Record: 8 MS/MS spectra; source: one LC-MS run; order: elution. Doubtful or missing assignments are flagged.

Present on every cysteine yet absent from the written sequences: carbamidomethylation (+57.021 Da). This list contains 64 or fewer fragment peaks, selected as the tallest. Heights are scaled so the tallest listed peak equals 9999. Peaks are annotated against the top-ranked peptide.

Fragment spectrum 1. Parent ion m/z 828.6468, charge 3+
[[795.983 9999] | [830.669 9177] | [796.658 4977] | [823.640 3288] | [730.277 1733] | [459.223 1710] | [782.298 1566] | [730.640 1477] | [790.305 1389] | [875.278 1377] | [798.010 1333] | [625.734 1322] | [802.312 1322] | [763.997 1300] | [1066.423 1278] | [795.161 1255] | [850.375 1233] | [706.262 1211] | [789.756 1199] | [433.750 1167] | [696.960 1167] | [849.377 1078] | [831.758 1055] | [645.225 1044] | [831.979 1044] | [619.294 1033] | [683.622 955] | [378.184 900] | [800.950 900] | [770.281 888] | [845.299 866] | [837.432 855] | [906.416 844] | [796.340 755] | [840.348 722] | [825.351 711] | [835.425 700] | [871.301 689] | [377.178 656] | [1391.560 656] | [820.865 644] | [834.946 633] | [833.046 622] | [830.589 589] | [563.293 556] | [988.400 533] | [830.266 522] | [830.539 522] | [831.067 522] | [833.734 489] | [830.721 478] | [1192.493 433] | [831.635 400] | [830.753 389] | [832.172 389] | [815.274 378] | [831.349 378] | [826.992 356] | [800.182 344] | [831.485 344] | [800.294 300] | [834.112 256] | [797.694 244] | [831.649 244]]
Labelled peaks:
377.178  y3 +SDR
875.278  y7
706.262  y12++
789.756  y13++ +S[Phospho]
619.294  b7
849.377  b9 +TE
906.416  b10 +G
795.983  parent-H3PO4+++
Peptide: VGPGNHGTEGS[Phospho]GGERHS[Phospho]DTDSDR
Certainty: 0.55
Could also be: VGPGNHGTEGS[Phospho]GGERHSDT[Phospho]DSDR 0.25

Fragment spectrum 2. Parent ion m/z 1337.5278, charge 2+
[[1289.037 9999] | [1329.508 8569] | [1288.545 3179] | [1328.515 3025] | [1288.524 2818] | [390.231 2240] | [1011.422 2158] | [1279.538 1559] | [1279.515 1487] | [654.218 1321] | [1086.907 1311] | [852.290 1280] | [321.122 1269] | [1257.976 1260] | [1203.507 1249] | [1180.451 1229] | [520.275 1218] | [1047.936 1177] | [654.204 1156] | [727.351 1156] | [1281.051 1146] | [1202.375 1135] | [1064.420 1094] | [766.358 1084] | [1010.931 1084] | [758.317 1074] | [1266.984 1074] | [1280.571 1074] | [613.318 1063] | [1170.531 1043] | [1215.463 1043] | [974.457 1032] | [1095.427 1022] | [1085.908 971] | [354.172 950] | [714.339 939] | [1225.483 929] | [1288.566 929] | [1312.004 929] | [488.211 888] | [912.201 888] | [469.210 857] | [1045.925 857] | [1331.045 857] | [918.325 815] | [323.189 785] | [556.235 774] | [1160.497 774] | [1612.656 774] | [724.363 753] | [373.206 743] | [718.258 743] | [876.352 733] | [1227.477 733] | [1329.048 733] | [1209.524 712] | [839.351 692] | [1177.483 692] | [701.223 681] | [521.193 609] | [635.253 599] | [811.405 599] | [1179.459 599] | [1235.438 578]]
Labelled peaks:
390.231  y3 +KDK
1010.931  y17++
654.218  b6
1064.420  b10
1179.459  b11 +D
373.206  y3-NH3
1085.908  y18-NH3++
354.172  b4-H2O
469.210  b5-H2O
556.235  b6-H3PO4
1215.463  b22-H3PO4++
1288.545  parent-H3PO4++
1328.515  parent-H2O++
Peptide: NGSLDS[Phospho]PGKQDTEEDEEEDEKDK
Certainty: 0.45
Could also be: NGS[Phospho]LDSPGKQDTEEDEEEDEKDK 0.15

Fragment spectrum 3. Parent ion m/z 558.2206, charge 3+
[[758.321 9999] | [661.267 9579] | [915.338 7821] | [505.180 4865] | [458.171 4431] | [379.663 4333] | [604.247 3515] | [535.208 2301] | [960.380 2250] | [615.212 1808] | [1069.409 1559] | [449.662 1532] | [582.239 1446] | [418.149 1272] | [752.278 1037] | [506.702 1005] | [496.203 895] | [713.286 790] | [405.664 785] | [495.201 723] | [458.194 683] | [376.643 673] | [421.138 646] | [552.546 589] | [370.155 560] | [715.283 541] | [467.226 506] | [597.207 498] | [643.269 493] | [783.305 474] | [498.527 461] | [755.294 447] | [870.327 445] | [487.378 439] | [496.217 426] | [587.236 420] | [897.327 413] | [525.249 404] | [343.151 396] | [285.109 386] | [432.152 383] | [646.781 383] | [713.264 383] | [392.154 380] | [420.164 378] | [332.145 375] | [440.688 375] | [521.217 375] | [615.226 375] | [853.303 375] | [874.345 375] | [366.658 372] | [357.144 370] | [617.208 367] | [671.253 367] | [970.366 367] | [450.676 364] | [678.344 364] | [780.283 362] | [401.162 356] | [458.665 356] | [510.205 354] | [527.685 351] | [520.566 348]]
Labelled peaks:
418.149  y2 +Y[Phospho]R
505.180  y3 +S
604.247  y4 +V
661.267  y5 +G
758.321  y6 +P
379.663  y6++
960.380  y8 +SD
755.294  y13++
495.201  b4
582.239  b5 +S
713.286  b6 +M
357.144  b6++
915.338  b8 +SD
458.171  b8++
506.702  b9++ +P
1069.409  b10 +G
535.208  b10++
897.327  b8-H2O
552.546  parent-NH3+++
332.145  int. HGH
421.138  int. SMSD
Peptide: YHGHSMSDPGVSY[Phospho]R
Certainty: 0.99
Could also be: none in contention
PTMs: phosphorylation on Y13

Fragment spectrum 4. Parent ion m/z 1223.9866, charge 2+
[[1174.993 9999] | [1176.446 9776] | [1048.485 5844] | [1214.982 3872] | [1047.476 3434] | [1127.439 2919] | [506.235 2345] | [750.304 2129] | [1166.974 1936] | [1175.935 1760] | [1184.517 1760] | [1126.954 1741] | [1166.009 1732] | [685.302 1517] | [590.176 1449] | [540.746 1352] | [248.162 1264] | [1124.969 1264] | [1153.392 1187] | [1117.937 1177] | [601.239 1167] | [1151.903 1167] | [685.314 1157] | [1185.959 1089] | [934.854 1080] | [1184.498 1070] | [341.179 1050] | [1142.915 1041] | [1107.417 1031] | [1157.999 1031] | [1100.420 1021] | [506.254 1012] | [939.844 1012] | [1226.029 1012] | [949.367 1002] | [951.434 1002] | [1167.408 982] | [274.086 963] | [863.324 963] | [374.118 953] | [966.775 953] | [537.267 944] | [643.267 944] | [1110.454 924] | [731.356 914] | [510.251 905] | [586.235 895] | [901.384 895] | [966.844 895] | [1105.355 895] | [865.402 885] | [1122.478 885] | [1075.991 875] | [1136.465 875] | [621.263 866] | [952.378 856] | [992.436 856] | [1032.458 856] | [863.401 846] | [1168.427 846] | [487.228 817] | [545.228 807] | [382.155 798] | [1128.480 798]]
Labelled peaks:
248.162  y2 +TK
506.254  y4 +EE
621.263  y5 +D
750.304  y6 +E
863.401  y7 +L
1047.476  y9 +PS
1166.974  y20++
545.228  b5
1100.420  b19++
1174.993  parent-H3PO4++
1214.982  parent-H2O++
374.118  int. EDE
Peptide: NSSQQDNSSRES[Phospho]PSLEDEETK
Certainty: 0.50
Could also be: NSSQQDNSS[Phospho]RESPSLEDEETK 0.20; NSSQQDNS[Phospho]SRESPSLEDEETK 0.10

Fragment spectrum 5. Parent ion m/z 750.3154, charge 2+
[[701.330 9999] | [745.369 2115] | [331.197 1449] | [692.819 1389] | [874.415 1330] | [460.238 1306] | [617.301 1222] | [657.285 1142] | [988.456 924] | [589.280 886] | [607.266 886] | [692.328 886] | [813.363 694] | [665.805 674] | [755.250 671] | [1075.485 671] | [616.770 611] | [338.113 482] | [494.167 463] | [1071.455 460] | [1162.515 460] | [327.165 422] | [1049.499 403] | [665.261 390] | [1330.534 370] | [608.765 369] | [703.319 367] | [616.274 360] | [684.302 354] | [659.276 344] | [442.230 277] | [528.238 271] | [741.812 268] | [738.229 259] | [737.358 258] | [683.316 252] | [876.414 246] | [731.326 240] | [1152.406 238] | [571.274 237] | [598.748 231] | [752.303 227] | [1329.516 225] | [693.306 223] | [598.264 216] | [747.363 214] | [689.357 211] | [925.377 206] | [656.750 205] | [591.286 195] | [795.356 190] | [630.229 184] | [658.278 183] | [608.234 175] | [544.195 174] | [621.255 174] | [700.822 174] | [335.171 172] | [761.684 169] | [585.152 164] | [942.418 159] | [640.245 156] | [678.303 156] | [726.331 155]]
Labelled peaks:
331.197  y3 +PSK
460.238  y4 +E
589.280  y5 +E
745.369  y7 +GV
874.415  y8 +E
988.456  y9 +N
1075.485  y10 +S
1162.515  y11 +S
1329.516  y12 +S[Phospho]
665.261  y12++
338.113  b3 +GIS[Phospho]
755.250  b7
442.230  y4-H2O
571.274  y5-H2O
616.274  y12-H3PO4++
656.750  y12-NH3++
327.165  b4-H3PO4
494.167  b5-H2O
528.238  b6-H3PO4
657.285  b7-H3PO4
738.229  b7-NH3
813.363  b9-H3PO4
942.418  b10-H3PO4
1071.455  b11-H3PO4
1152.406  b11-NH3
701.330  parent-H3PO4++
Peptide: GIS[Phospho]SSNEGVEEPSK
Certainty: 0.95
Could also be: none in contention
PTMs: phosphorylation on S3

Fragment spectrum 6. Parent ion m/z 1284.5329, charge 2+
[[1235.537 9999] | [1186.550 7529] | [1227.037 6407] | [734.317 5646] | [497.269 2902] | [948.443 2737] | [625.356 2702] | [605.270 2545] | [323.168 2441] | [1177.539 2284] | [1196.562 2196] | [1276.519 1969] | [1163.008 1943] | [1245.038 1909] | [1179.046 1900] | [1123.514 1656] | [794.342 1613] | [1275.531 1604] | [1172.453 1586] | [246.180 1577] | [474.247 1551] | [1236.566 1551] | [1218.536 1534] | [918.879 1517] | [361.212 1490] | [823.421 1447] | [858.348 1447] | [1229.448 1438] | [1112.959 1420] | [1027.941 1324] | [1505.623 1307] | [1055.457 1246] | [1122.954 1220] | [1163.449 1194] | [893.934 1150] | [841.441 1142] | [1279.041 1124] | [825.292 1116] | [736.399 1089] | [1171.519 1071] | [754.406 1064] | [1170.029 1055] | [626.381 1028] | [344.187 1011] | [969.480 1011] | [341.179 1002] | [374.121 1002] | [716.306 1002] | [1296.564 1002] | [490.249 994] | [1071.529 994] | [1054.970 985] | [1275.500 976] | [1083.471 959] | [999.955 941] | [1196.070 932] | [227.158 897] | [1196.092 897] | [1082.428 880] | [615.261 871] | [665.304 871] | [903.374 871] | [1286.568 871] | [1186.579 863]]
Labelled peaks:
246.180  y2 +VK
361.212  y3 +D
490.249  y4 +E
605.270  y5 +D
734.317  y6 +E
948.443  y8 +TI
341.179  b3 +KPD
497.269  b5 +GV
625.356  b6 +K
754.406  b7 +E
841.441  b8 +S
1071.529  b10 +TE
344.187  y3-NH3
716.306  y6-H2O
1122.954  y20-H3PO4++
1163.449  y20-NH3++
1171.519  y21-H3PO4++
323.168  b3-H2O
736.399  b7-H2O
823.421  b8-H2O
1055.457  b19-H3PO4++
1112.959  b20-H3PO4++
1235.537  parent-H3PO4++
1275.531  parent-H2O++
374.121  int. EDE
Peptide: KPDGVKESTES[Phospho]S[Phospho]NTTIEDEDVK
Certainty: 0.45
Could also be: KPDGVKESTESS[Phospho]NT[Phospho]TIEDEDVK 0.25; KPDGVKESTES[Phospho]SNT[Phospho]TIEDEDVK 0.20

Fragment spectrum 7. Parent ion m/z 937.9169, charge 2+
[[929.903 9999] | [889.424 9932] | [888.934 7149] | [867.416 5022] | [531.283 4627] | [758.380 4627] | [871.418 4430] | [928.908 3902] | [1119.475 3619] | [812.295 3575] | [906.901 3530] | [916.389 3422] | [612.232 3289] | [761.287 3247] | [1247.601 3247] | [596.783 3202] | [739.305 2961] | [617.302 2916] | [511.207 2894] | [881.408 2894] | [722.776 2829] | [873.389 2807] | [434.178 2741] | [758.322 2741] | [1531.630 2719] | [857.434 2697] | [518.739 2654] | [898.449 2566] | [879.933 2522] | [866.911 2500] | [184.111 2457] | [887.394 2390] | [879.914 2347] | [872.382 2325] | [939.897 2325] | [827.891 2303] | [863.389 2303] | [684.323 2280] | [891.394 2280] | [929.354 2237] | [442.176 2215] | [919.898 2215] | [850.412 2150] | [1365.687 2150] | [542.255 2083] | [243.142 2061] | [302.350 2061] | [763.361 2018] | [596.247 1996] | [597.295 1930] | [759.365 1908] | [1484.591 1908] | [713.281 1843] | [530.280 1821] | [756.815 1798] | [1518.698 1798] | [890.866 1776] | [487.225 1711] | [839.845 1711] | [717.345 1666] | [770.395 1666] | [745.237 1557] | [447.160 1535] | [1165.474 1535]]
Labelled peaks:
758.380  y7
857.434  y8 +V
1531.630  y14
243.142  b2 +NK
612.232  b5 +TS[Phospho]T
713.281  b6 +T
872.382  y16-NH3++
888.934  parent-H3PO4++
928.908  parent-H2O++
Peptide: NKTS[Phospho]TTSSMVASAEQPR
Certainty: 0.40
Could also be: NKTST[Phospho]TSSMVASAEQPR 0.15; NKTSTTSS[Phospho]MVASAEQPR 0.15; NKTSTTS[Phospho]SMVASAEQPR 0.10

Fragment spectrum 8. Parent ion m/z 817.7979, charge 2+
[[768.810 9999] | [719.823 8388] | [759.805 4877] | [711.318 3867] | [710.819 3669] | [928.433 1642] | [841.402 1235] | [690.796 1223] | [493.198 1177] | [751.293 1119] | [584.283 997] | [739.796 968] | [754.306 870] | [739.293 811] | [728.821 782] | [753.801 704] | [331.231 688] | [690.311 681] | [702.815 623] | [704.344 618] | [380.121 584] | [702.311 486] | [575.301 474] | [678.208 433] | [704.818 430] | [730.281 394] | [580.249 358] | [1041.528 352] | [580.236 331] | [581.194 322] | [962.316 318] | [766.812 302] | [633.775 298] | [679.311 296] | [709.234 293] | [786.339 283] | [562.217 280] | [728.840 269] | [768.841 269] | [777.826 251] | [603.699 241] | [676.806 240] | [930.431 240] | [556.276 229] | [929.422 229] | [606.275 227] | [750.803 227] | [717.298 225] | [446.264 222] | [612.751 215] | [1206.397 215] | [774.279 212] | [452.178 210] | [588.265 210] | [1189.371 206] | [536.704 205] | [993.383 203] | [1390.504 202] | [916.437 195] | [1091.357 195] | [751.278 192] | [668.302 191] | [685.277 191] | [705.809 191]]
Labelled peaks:
331.231  y3 +LAK
446.264  y4 +D
575.301  y5 +E
704.344  y6 +E
841.402  y7 +H
928.433  y8 +S
1041.528  y9 +L
690.796  y12++ +DGS[Phospho]
774.279  y13++ +S[Phospho]
709.234  b12++
584.283  y11-H3PO4++
962.316  b9-H3PO4
1091.357  b10-H3PO4
1206.397  b11-H3PO4
603.699  b11-H3PO4++
1390.504  b13-H3PO4
768.810  parent-H3PO4++
Peptide: SS[Phospho]DGS[Phospho]LSHEEDLAK
Certainty: 0.60
Could also be: S[Phospho]SDGS[Phospho]LSHEEDLAK 0.40

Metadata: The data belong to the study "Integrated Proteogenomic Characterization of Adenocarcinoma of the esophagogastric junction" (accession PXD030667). The sample was sourced from Homo sapiens. Digestion: trypsin. Data acquired on autoflex.